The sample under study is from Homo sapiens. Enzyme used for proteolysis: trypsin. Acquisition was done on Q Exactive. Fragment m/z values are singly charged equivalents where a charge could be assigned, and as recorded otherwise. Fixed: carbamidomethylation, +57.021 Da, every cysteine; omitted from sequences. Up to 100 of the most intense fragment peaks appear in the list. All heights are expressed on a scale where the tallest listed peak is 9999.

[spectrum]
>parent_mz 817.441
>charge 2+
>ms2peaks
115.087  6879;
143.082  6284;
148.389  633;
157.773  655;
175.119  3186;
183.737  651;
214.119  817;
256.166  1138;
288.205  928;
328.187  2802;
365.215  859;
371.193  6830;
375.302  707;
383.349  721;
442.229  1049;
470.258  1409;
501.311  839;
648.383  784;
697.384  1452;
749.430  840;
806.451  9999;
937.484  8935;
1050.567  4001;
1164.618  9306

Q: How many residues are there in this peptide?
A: It has 14 residues.

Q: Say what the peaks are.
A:
mz,ion
175.119,y1
288.205,y2
501.311,y4
648.383,y5
749.430,y6
806.451,y7
937.484,y8
1050.567,y9
1164.618,y10
143.082,b1
256.166,b2
371.193,b3
470.258,b4
697.384,b6
115.087,a1
214.119,internal-VN
328.187,internal-LDV
442.229,internal-LDVN

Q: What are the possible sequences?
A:
#1 (carb)-VLDVNLMGTFNVIR (0.90)